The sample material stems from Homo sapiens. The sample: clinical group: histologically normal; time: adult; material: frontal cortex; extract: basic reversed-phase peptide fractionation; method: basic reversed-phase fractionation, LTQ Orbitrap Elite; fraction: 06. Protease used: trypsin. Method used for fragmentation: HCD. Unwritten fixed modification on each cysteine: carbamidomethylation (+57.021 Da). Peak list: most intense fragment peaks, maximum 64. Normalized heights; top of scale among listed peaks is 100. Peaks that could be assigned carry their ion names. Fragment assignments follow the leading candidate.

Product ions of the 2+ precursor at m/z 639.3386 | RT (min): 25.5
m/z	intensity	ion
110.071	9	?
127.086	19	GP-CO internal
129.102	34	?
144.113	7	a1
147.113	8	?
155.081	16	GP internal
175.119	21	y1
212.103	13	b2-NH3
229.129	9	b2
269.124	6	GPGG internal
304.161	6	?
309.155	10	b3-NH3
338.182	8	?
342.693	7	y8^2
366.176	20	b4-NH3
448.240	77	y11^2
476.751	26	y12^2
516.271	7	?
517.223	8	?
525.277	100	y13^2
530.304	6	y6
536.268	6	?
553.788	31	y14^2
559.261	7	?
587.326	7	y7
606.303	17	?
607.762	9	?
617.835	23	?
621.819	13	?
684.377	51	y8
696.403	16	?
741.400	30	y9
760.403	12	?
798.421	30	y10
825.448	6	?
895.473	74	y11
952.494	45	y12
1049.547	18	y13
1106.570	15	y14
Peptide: [Carbamyl]-KGPGPGGPGGAGVAR
How sure: high
Mods: carbamylation on the N-terminus
Molecular formula: C53H88N20O17
Monoisotopic mass: 1276.6636 Da
Precursor mass error: -0.8 ppm
Cleavages seen: 10 of 14
Precursor neutral mass: 1276.663 Da